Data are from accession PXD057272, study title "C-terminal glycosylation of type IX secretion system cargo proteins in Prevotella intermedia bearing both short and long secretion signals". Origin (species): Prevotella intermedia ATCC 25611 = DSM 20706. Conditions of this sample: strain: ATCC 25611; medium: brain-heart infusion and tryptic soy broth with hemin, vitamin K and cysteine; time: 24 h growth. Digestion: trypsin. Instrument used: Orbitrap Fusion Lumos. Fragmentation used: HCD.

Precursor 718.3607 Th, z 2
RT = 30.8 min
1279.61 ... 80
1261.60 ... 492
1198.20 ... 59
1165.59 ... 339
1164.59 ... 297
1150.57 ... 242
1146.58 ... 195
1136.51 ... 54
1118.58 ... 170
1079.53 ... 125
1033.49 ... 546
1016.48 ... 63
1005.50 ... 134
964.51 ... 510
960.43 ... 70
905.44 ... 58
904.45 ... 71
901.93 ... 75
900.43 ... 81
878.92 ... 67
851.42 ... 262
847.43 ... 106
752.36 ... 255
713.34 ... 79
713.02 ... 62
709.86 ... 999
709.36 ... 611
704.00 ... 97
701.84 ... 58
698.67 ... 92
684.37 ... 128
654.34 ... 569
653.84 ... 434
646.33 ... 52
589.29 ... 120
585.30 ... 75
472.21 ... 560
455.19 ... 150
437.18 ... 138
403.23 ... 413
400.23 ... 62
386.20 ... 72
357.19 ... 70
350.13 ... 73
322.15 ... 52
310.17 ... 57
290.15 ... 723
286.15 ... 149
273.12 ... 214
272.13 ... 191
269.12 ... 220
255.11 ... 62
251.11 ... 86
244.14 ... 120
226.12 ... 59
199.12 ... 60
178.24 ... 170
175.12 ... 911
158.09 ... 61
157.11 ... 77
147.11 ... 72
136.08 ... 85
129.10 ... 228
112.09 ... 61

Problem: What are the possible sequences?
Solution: ERADIVYGEIDR
Certainty: 99%
Other candidates: -

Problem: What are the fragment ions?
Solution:
imm R-NH3 112.09
imm Y 136.08
y1-H2O 157.11
y1-NH3 158.09
y1 175.12
b2-NH3 269.12
y2-H2O 272.13
y2-NH3 273.12
b2 286.15
y2 290.15
internal YGE 350.13
b3 357.19
y3-NH3 386.20
y3 403.23
b4-NH3 455.19
b4 472.21
b5 585.30
y5 589.29
y11 2+ 653.84
y11 2+ iso1 654.34
b6 684.37
precursor-H2O 2+ 709.36
precursor-H2O 2+ iso1 709.86
y6 752.36
b7 847.43
y7 851.42
b8 904.45
y8 964.51
a9 1005.50
b9 1033.49
y9 1079.53
a10 1118.58
b10 1146.58
y10 1150.57
b11 1261.60

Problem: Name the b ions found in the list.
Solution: b2, b3, b4, b5, b6, b7, b8, b9, b10 and b11.

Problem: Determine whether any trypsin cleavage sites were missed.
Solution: No cut occurred after R2, so the count is 1.